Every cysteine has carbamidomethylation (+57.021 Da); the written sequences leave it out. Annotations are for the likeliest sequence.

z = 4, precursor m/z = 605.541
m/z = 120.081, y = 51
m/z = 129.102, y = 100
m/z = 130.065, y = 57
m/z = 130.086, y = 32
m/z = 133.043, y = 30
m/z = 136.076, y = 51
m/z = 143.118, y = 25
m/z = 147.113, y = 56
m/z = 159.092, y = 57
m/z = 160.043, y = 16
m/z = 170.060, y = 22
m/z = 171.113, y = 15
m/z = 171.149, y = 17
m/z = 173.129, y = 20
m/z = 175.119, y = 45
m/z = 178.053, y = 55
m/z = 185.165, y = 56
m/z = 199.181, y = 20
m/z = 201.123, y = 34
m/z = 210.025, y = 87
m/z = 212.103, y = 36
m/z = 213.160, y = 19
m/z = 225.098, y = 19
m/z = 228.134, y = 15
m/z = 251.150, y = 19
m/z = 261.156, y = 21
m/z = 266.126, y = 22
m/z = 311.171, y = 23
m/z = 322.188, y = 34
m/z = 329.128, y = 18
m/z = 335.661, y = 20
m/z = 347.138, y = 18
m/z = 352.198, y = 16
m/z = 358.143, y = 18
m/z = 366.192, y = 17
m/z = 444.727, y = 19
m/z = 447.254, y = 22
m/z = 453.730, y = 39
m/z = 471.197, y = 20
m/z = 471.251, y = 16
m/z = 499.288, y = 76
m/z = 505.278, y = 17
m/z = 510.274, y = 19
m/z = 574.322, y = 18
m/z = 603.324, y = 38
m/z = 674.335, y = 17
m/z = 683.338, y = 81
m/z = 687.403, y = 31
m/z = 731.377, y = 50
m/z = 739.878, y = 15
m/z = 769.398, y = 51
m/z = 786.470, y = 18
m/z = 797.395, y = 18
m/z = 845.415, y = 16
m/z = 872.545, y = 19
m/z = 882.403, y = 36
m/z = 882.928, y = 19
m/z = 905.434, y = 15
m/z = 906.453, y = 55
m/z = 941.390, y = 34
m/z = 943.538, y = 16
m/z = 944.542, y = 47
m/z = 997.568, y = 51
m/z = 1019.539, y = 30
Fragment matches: 133.04 -> immonium C(cam); 159.09 -> immonium W; 175.12 -> y1; 329.13 -> CSV-H2O internal; 347.14 -> CSV internal; 352.20 -> b3; 444.73 -> y7-H2O^2+; 453.73 -> y7^2+; 471.20 -> b7^2+; 510.27 -> y8^2+; 603.32 -> y10^2+; 674.34 -> y11-H2O^2+; 683.34 -> y11^2+; 739.88 -> y12^2+; 769.40 -> y6; 797.40 -> y13^2+; 906.45 -> y7; 941.39 -> b7; 1019.54 -> y8
Proposed peptide: ITHCWQDLCSVLHTNEHLR, 99%
Share of listed intensity explained: 30%
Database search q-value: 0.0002
Protein: NACHT, LRR and PYD domains-containing protein 14 (NLRP14, Q86W24)
Protein's organism: Homo sapiens
Observed mass: 2418.135 Da
Residues whose order the peaks leave open: I1-H3, C4-Q6, S10-V11, T14-L18

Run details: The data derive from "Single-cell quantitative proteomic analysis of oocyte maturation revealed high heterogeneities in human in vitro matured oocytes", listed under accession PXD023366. Material from Homo sapiens was analysed. Experimental condition: material: oocyte (single cell); time: metaphase II; treatment: in vitro maturation. Peptides were produced with trypsin as the protease. These are HCD spectra acquired on Q Exactive HF.